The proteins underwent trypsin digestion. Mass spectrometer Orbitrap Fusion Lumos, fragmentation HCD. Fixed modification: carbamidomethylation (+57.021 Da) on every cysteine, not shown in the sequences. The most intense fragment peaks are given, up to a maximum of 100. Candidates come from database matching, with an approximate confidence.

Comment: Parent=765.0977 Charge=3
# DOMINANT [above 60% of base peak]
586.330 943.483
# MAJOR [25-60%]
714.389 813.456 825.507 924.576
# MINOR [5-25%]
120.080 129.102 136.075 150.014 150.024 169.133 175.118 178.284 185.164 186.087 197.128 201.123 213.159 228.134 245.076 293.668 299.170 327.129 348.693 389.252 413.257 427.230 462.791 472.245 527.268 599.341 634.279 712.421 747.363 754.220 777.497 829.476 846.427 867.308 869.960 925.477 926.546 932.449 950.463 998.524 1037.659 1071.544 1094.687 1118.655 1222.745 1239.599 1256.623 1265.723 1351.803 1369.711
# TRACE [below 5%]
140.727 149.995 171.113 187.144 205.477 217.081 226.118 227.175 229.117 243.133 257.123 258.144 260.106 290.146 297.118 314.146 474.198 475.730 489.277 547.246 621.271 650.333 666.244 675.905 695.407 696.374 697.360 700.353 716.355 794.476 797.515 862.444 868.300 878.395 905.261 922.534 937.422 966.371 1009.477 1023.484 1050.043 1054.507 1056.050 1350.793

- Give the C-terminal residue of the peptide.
  That is arginine (R).

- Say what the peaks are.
  - 175.12: y1+
- 290.15: y2+
- 547.25: y4+
- 634.28: y5+
- 747.36: y6+
- 846.43: y7+
- 943.48: y8+
- 472.25: y8++
- 1071.54: y9+
- 1256.62: y11+
- 1369.71: y12+
- 258.14: b2+
- 599.34: b5+
- 712.42: b6+
- 825.51: b7+
- 413.26: b7++
- 924.58: b8+
- 462.79: b8++
- 1037.66: b9+
- 1094.69: b10+
- 1222.75: b11+
- 1350.79: b12+
- 675.91: b12++
- 925.48: y8-H2O+
- 1054.51: y9-NH3+
- 527.27: y9-H2O++
- 1239.60: y11-NH3+
- 797.52: a7+
- 169.13: int PV-CO
- 171.11: int LG
- 185.16: int LV-CO
- 186.09: int GQ
- 197.13: int PV
- 201.12: int IS
- 213.16: int LV
- 217.08: int ED-CO
- 226.12: int QP
- 227.18: int LL
- 243.13: int EL
- 245.08: int ED
- 257.12: int QQ
- 299.17: int LGQ
- 314.15: int GQQ
- 427.23: int LGQQ
- 1351.80: b12+ isotope

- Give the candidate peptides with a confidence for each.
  {"KEELVLLVLGQQPVISQEDR": "99%"}

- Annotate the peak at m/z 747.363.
  The identity of the m/z 747.363 peak is y6+: the last 6 residues (ISQEDR), charge 1+.

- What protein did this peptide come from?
  E3 ubiquitin-protein ligase rififylin (RFFL, Q8WZ73), residues 126 to 145.